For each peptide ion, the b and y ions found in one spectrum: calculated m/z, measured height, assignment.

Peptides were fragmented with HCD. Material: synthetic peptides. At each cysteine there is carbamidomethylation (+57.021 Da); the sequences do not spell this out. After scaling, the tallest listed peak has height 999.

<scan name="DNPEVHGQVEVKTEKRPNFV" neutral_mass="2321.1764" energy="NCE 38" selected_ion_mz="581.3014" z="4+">
<mz>118.09 230.08 265.15 379.20 380.73 476.25 495.77 559.82 589.99 609.35 623.01 632.35 666.03 673.88 698.38 723.41 760.45 787.44 815.95 884.48 889.49 934.01 990.54 998.53 1118.63 1217.70 1346.74</mz>
<i>230 687 126 22 58 196 207 355 503 314 157 286 109 174 408 209 647 70 714 573 501 172 999 84 361 151 70</i>
<label>"y1" "b2" "y2" "y3" "y6^2" "y4" "y8^2" "y9^2" "y15^3" "y10^2" "y16^3" "y5" "y17^3" "y11^2" "y18^3" "y12^2" "y6" "y13^2" "y14^2" "y15^2" "y7" "y16^2" "y8" "y17^2" "y9" "y10" "y11"</label>
</scan>

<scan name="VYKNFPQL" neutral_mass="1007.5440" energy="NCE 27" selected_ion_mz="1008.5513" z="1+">
<mz>260.16 357.21 391.23 504.28 505.28 618.32 652.35 746.42 749.40 877.46 909.48</mz>
<i>45 715 77 346 251 47 999 273 80 102 64</i>
<label>"y2" "y3" "b3" "y4" "b4" "y5" "b5" "y6" "b6" "b7" "y7"</label>
</scan>

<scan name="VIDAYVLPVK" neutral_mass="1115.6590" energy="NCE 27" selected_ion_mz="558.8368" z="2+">
<mz>147.11 213.16 246.18 328.19 343.23 359.73 395.25 399.22 452.76 456.32 509.30 555.39 562.29 661.36 718.45 774.44 789.49 871.49 904.51 1017.60</mz>
<i>45 459 10 198 441 8 2 59 3 143 20 124 64 22 172 5 150 1 999 80</i>
<label>"y1" "b2" "y2" "b3" "y3" "y6^2" "y7^2" "b4" "y8^2" "y4" "y9^2" "y5" "b5" "b6" "y6" "b7" "y7" "b8" "y8" "y9"</label>
</scan>

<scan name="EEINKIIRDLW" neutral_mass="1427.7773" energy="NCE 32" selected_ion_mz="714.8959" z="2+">
<mz>205.10 259.09 318.18 372.18 472.29 486.22 498.80 529.31 556.31 585.85 589.31 612.85 614.31 650.37 702.39 727.40 815.48 840.48 943.57 1057.62 1111.61 1170.70 1224.69</mz>
<i>230 640 56 81 80 28 27 204 255 205 293 155 32 83 741 129 999 37 492 764 79 201 87</i>
<label>"y1" "b2" "y2" "b3" "y7^2" "b4" "b8^2" "y8^2" "b9^2" "y9^2" "y4" "b10^2" "b5" "y10^2" "y5" "b6" "y6" "b7" "y7" "y8" "b9" "y9" "b10"</label>
</scan>

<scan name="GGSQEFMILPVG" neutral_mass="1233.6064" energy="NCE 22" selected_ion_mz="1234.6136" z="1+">
<mz>272.16 385.24 606.25 737.29 850.38 963.46 1060.51 1159.58</mz>
<i>17 21 25 88 431 999 35 108</i>
<label>"y3" "y4" "b6" "b7" "b8" "b9" "b10" "b11"</label>
</scan>

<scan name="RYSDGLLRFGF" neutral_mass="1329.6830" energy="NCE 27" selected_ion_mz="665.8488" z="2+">
<mz>166.09 223.11 370.18 481.26 522.23 583.31 692.34 805.42 809.47 924.49 1011.53 1174.59</mz>
<i>111 47 37 226 970 66 84 51 999 39 57 124</i>
<label>"y1" "y2" "y3" "b8^2" "b4" "b10^2" "b6" "b7" "y7" "y8" "y9" "y10"</label>
</scan>

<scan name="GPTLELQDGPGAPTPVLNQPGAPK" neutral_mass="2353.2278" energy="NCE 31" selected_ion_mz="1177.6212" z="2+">
<mz>147.11 155.08 244.17 256.13 315.20 369.21 372.22 469.28 498.26 597.34 609.85 611.34 645.36 711.38 722.40 739.40 750.91 824.46 854.43 911.45 923.53 1008.50 1020.58 1065.52 1121.63 1136.56 1218.68 1289.72 1334.66 1346.74 1443.80 1500.82 1530.78 1615.84 1643.86 1743.90 1856.99 1885.97</mz>
<i>37 54 476 174 60 81 50 999 221 97 10 175 3 165 46 89 14 145 101 39 7 16 221 18 22 120 537 63 26 34 149 183 10 81 7 27 13 5</i>
<label>"y1" "b2" "y2" "b3" "y3" "b4" "y4" "y5" "b5" "y6" "y12^2" "b6" "y13^2" "y7" "y15^2" "b7" "y16^2" "y8" "b8" "b9" "y9" "b10" "y10" "b11" "y11" "b12" "y12" "y13" "b14" "y14" "y15" "y16" "b16" "y17" "b17" "y18" "y19" "b19"</label>
</scan>

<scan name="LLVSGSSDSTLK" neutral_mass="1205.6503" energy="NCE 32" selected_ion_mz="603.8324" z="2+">
<mz>147.11 227.18 260.20 326.24 361.24 369.19 413.28 441.21 448.28 470.30 490.75 547.29 563.30 650.34 737.37 759.39 794.39 846.42 881.42 980.49 1093.57</mz>
<i>32 999 26 71 39 2 24 14 100 3 26 2 27 57 68 3 279 6 757 561 39</i>
<label>"y1" "b2" "y2" "b3" "y3" "y7^2" "b4" "y9^2" "y4" "b5" "y10^2" "y11^2" "y5" "y6" "y7" "b8" "y8" "b9" "y9" "y10" "y11"</label>
</scan>

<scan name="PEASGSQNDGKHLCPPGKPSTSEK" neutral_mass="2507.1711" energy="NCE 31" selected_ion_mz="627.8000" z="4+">
<mz>147.11 227.10 298.14 479.91 514.27 541.62 594.29 620.96 648.32 689.67 708.68 719.36 737.69 741.33 761.37 804.38 926.45 1027.54</mz>
<i>131 506 278 120 454 201 114 163 433 138 155 233 285 135 999 443 121 234</i>
<label>"y1" "b2" "b3" "y13^3" "y10^2" "y15^3" "y11^2" "b18^3" "y6" "y19^3" "y20^3" "y13^2" "y21^3" "b14^2" "y22^3" "y23^3" "y17^2" "y10"</label>
</scan>